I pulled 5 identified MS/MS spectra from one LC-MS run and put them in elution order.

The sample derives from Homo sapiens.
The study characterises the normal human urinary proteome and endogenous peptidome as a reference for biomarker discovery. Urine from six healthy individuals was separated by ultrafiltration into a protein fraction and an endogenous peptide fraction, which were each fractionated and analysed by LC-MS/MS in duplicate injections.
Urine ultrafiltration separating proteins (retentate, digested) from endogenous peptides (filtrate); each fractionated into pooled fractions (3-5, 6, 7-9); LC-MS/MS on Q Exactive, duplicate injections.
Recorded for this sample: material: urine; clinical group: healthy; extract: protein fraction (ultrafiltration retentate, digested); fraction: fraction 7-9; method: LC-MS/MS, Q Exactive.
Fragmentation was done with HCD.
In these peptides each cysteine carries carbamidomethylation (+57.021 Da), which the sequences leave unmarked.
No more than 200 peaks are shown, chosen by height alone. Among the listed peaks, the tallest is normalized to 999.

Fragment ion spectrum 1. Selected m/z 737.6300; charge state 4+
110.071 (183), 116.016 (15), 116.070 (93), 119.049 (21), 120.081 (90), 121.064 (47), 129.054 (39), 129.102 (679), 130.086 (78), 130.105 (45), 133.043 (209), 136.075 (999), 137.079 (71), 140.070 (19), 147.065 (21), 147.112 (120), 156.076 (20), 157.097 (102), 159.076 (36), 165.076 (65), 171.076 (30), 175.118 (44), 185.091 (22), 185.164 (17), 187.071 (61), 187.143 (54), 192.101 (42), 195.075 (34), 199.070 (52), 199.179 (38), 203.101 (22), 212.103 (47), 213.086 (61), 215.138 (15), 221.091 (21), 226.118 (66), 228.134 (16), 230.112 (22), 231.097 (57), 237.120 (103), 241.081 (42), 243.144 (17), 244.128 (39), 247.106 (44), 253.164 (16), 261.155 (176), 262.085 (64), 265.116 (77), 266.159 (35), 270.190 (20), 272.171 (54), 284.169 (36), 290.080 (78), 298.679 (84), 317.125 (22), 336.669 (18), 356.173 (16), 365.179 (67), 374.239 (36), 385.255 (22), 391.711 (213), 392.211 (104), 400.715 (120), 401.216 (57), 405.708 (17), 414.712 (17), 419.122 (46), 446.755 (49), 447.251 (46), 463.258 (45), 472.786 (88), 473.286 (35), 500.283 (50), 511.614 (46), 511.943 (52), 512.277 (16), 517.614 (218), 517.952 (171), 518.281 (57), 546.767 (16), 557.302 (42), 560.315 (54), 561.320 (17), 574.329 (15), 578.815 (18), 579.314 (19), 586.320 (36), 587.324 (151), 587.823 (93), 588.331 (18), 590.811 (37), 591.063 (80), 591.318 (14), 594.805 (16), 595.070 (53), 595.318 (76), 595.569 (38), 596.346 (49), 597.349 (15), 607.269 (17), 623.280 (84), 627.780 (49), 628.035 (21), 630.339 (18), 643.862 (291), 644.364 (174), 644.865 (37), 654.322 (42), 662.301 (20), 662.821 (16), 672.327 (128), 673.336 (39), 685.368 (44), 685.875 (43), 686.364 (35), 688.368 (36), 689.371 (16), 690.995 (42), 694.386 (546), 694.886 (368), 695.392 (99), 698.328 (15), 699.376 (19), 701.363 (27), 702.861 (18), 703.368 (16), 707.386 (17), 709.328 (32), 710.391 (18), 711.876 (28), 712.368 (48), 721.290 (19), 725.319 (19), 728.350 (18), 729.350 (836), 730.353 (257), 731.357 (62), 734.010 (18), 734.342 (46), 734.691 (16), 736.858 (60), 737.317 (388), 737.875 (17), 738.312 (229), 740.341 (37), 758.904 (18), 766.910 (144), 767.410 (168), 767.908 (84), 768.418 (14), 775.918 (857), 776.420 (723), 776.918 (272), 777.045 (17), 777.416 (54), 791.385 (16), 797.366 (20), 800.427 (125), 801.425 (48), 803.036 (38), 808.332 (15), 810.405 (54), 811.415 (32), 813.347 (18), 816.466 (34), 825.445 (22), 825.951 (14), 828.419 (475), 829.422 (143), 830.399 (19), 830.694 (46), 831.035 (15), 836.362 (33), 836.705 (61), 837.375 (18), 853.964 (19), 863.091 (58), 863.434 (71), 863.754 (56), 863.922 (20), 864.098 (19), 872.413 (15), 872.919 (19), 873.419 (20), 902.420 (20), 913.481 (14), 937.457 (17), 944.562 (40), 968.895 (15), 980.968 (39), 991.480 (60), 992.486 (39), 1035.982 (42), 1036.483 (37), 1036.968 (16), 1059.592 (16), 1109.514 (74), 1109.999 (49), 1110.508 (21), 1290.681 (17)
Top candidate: N[Deamidated]YYKLRTEGDGVYTLNDKKQWINK [probable]
Fragment annotation:
y1	147.112
y2	261.155
y3	374.239
y4	560.315
y6	816.466
y7	944.562
y7^2	472.786
y8	1059.592
y9^2	587.324
y10^2	643.862
y11^2	694.386
y11^3	463.258
y12^2	775.918
y12^3	517.614
y13^2	825.445
y14^2	853.964
y1-18	129.102
y1-17	130.086
y2-18	243.144
y2-17	244.128
y12-18^2	766.910
y12-17^2	767.410
b9-17	1109.514
KKQ internal	385.255
LRTE internal	500.283
Y immonium	136.075
y1-18+i	130.105
Y immonium+i	137.079
y7^2+i	473.286
y12^3+i	517.952
y12^3+2i	518.281
y4+i	561.320
y9^2+i	587.823
y10^2+i	644.364
y10^2+2i	644.865
y11^2+i	694.886
y11^2+2i	695.392
y12-17^2+i	767.908
y12^2+i	776.420
y12^2+2i	776.918
y12^2+3i	777.416
y13^2+i	825.951
b9-17+i	1110.508

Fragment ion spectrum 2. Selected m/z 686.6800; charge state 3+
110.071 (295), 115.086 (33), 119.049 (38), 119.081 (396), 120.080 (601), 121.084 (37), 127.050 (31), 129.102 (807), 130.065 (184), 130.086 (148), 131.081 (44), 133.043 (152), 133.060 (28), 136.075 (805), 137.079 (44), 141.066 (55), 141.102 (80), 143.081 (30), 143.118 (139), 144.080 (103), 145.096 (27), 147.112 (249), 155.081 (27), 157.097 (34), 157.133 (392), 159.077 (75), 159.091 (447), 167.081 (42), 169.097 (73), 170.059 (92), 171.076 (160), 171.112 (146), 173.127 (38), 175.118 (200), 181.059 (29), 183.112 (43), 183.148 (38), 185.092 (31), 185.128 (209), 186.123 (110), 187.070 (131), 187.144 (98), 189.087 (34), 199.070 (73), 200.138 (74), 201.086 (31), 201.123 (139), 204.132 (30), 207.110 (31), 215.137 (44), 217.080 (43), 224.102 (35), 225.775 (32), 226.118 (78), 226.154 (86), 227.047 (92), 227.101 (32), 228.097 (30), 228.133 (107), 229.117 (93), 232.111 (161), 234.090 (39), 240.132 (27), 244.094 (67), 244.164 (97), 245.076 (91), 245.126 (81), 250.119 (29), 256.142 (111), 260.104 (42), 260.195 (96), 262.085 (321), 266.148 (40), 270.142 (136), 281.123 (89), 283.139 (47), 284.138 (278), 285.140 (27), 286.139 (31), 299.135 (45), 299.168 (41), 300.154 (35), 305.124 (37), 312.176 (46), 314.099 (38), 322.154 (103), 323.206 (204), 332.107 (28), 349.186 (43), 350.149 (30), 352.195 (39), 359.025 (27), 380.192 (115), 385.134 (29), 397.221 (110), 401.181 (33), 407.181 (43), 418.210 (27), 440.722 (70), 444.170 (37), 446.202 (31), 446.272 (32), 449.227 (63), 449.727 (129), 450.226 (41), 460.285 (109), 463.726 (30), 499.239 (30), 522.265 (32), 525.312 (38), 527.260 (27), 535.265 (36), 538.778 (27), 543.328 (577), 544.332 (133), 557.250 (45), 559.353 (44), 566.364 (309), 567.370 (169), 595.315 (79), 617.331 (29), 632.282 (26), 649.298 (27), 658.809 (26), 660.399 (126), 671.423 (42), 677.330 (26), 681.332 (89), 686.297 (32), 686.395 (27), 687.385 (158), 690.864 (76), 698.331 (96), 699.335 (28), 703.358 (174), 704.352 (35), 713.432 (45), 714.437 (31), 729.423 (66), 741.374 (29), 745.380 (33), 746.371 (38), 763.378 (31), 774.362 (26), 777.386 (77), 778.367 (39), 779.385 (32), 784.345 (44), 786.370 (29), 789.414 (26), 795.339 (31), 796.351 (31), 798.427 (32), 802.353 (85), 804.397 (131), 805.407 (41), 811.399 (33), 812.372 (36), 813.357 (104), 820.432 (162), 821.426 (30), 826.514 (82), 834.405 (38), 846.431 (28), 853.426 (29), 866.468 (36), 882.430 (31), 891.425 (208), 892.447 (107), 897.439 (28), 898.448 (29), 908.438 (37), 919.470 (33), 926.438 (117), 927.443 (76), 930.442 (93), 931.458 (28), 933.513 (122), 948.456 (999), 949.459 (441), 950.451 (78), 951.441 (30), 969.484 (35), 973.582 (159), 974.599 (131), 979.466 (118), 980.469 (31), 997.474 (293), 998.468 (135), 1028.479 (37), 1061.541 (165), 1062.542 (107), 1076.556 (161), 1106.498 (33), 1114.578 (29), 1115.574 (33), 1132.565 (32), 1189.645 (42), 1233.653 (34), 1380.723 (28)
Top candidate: YGKWYN[Deamidated]LAIGSTCPWLK [secure]
Fragment annotation:
y1	147.112
y2	260.195
y3	446.272
y4	543.328
y5	703.358
y6	804.397
y8	948.456
y9	1061.541
y15^2	919.470
b3	349.186
b4	535.265
b5	698.331
b6	813.357
b6^2	407.181
b7	926.438
b7^2	463.726
b8	997.474
b8^2	499.239
y1-18	129.102
y1-17	130.086
y8-18	930.442
y9-18^2	522.265
y10-18	1114.578
b6-18	795.339
b8-18	979.466
a7	898.448
a8	969.484
N[Deamidated]LA internal	300.154
PWL internal	397.221
CPW internal	444.170
CPWL internal	557.250
C(cam) immonium	133.043
Y immonium	136.075
W immonium	159.091
Y immonium+i	137.079
y4+i	544.332
b5+i	699.335
y6+i	805.407
b7+i	927.443
y8+i	949.459
b8-18+i	980.469
b8+i	998.468
y9+i	1062.542
y10-18+i	1115.574

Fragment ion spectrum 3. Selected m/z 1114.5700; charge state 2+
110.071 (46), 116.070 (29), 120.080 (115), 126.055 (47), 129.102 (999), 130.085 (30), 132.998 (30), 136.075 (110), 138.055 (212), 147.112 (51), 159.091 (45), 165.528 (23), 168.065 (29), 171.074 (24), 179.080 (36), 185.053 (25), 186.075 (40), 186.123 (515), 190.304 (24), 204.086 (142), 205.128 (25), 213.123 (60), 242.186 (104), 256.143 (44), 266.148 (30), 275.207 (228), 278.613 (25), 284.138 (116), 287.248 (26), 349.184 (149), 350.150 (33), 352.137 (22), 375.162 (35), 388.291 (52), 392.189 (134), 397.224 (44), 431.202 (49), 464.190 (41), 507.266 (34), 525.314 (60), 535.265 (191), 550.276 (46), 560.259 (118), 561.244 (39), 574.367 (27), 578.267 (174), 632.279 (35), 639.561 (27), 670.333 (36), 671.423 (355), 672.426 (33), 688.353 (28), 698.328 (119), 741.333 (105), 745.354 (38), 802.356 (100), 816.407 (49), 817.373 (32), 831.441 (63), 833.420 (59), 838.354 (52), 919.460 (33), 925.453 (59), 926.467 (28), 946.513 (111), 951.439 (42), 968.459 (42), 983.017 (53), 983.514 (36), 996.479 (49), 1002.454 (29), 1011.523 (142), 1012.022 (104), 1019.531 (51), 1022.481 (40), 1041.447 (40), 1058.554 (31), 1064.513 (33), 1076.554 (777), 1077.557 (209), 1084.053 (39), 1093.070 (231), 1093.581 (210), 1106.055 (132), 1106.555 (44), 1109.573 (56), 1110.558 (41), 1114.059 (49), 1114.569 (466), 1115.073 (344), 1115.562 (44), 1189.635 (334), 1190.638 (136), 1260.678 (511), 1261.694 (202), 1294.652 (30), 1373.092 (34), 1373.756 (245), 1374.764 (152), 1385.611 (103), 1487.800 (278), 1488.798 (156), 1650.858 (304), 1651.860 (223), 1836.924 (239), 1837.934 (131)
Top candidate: [Carbamyl]-YGKWYNLAIGSTCPWLKK [secure]
Fragment annotation:
y1	147.112
y2	275.207
y3	388.291
y4	574.367
y5	671.423
y6	831.441
y8	1019.531
y9	1076.554
y10	1189.635
y11	1260.678
y12	1373.756
y13	1487.800
y14	1650.858
y15	1836.924
y16^2	983.017
y17^2	1011.523
b3	392.189
b4	578.267
b5	741.333
b7	968.459
y1-18	129.102
y1-17	130.085
y9-18	1058.554
b3-17	375.162
b4-18	560.259
b4-17	561.244
b6-17	838.354
b7-17	951.439
b8-17	1022.481
a1	179.080
a4	550.276
precursor-17^2	1106.055
precursor^2	1114.569
GK internal	186.123
LK internal	242.186
PW-28 internal	256.143
PW internal	284.138
WY internal	350.150
PWL internal	397.224
WYN internal	464.190
PWLK internal	525.314
GKWY internal	535.265
Y immonium	136.075
W immonium	159.091
y5+i	672.426
y16^2+i	983.514
y17^2+i	1012.022
y9+i	1077.557
precursor-17^2+i	1106.555
precursor^2+i	1115.073
y10+i	1190.638
y12+i	1374.764
y13+i	1488.798
y14+i	1651.860
y15+i	1837.934

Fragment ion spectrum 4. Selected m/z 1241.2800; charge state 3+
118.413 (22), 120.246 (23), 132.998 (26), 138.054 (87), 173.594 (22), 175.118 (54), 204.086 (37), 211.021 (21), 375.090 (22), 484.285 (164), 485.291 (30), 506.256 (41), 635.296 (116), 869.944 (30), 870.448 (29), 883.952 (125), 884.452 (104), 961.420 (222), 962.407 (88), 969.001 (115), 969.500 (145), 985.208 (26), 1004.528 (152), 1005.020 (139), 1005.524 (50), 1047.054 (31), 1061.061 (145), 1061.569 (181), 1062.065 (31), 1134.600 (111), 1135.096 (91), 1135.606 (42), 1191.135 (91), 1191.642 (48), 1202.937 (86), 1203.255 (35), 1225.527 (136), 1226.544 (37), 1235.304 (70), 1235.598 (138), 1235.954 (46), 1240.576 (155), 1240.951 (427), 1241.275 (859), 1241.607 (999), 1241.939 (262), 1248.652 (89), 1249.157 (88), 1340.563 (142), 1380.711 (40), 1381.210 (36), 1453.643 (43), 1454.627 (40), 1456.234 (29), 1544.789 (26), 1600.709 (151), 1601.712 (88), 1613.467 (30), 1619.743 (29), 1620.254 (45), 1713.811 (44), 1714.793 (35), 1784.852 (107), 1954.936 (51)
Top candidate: DRLVPGPVFGSKDNFHGLAIFLDTYPNDETTER picked at isotope +1 [probable]
Fragment annotation:
y1	175.118
y4	506.256
y5	635.296
y8	961.420
y10	1225.527
y11	1340.563
y12	1453.643
y13	1600.709
y14	1713.811
y15	1784.852
y17	1954.936
b4	484.285
b16^2	883.952
b18^2	969.001
b19^2	1004.528
b20^2	1061.061
b21^2	1134.600
b22^2	1191.135
b23^2	1248.652
b25^2	1380.711
precursor^3	1240.951
b4+i	485.291
b16^2+i	884.452
b18^2+i	969.500
b20^2+i	1061.569
b20^2+2i	1062.065
b21^2+i	1135.096
b21^2+2i	1135.606
b22^2+i	1191.642
precursor^3+i	1241.275
precursor^3+2i	1241.607
precursor^3+3i	1241.939
b23^2+i	1249.157
b25^2+i	1381.210
y13+i	1601.712

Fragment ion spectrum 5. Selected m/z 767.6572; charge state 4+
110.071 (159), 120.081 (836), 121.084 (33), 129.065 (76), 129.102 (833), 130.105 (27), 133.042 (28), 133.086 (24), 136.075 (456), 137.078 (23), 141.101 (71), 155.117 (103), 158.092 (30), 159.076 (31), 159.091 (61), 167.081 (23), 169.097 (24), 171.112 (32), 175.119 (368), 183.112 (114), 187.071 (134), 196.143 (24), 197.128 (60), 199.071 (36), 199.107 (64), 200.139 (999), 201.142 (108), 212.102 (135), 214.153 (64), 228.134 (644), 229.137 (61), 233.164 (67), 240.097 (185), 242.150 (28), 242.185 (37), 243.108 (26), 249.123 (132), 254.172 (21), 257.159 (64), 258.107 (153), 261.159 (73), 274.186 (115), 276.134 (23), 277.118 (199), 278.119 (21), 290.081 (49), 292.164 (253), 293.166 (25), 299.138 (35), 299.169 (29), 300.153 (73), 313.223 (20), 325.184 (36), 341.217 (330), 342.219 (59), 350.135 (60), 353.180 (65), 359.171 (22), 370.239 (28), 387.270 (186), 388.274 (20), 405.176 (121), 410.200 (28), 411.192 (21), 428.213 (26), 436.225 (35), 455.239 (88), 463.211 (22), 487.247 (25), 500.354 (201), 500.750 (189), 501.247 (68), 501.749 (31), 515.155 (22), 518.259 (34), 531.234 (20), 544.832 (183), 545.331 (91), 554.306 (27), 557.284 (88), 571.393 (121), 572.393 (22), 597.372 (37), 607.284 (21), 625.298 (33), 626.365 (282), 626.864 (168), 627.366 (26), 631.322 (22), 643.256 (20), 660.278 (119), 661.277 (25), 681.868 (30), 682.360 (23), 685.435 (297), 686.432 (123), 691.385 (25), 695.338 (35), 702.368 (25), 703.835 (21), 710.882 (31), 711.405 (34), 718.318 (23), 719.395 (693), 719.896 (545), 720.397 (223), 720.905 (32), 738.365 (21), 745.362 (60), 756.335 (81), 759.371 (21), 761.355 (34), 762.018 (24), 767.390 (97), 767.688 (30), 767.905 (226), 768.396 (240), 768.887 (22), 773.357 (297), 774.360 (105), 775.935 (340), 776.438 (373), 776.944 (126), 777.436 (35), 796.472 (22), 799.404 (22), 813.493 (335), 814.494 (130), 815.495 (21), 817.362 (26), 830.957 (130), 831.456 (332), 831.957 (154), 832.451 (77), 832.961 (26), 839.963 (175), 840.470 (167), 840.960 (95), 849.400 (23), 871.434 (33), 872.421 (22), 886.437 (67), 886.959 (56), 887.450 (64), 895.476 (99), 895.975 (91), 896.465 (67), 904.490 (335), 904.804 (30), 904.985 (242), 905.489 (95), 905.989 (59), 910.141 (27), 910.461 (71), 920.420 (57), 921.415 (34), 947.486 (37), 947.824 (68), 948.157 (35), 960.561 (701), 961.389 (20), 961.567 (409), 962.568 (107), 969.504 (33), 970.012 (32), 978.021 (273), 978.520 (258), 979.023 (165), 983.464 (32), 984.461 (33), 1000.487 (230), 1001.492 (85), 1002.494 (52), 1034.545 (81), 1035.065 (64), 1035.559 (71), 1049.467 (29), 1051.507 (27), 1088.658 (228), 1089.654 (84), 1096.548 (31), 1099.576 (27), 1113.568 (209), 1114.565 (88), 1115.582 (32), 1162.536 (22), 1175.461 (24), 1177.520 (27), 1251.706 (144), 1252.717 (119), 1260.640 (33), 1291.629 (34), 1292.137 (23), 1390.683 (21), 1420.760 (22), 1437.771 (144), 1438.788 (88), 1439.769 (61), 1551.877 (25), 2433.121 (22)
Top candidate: NLIKQNCELFEQLGEYKFQNALLVR [secure]
Fragment annotation:
y1	175.119
y2	274.186
y3	387.270
y4	500.354
y5	571.393
y6	685.435
y7	813.493
y8	960.561
y9	1088.658
y9^2	544.832
y10	1251.706
y10^2	626.365
y12	1437.771
y12^2	719.395
y13^2	775.935
y14^2	839.963
y15^2	904.490
y16^2	978.021
y23^3	947.486
b2	228.134
b3	341.217
b5	597.372
b6	711.405
b7	871.434
b7^2	436.225
b8	1000.487
b8^2	500.750
b9	1113.568
b9^2	557.284
b10	1260.640
b11^2	695.338
b12^2	759.371
y1-17	158.092
y2-17	257.159
y3-17	370.239
y7-17	796.472
y12-17^2	710.882
y14-18^2	830.957
y14-17^2	831.456
y15-18^2	895.476
y16-17^2	969.504
y21-17^2	1291.629
b8-17	983.464
b9-17	1096.548
a2	200.139
a3	313.223
GE-28 internal	159.076
LG internal	171.112
GE internal	187.071
QL-28 internal	214.153
LF-28 internal	233.164
EQ-18 internal	240.097
QL internal	242.150
IK internal	242.185
QN internal	243.108
FE-28 internal	249.123
EQ internal	258.107
LF internal	261.159
FQ internal	276.134
FE internal	277.118
CE internal	290.081
YK internal	292.164
QLG internal	299.169
LGE internal	300.153
GEY internal	350.135
FEQ internal	405.176
EQLG internal	428.213
LFEQ internal	518.259
KQNC internal	531.234
F immonium	120.081
C(cam) immonium	133.042
Y immonium	136.075
F immonium+i	121.084
Y immonium+i	137.078
a2+i	201.142
b2+i	229.137
FE internal+i	278.119
YK internal+i	293.166
b3+i	342.219
y3+i	388.274
b8^2+i	501.247
b8^2+2i	501.749
y9^2+i	545.331
y5+i	572.393
y10^2+i	626.864
y10^2+2i	627.366
y6+i	686.432
y12^2+i	719.896
y12^2+2i	720.397
y12^2+3i	720.905
y13^2+i	776.438
y13^2+2i	776.944
y7+i	814.494
y7+2i	815.495
y14-17^2+i	831.957
y14^2+i	840.470
y15-18^2+i	895.975
y15^2+i	904.985
y15^2+2i	905.489
y15^2+3i	905.989
y23^3+i	947.824
y23^3+2i	948.157
y8+i	961.567
y8+2i	962.568
y16-17^2+i	970.012
y16^2+i	978.520
y16^2+2i	979.023
b8-17+i	984.461
b8+i	1001.492
b8+2i	1002.494
y9+i	1089.654
b9+i	1114.565
y10+i	1252.717
y21-17^2+i	1292.137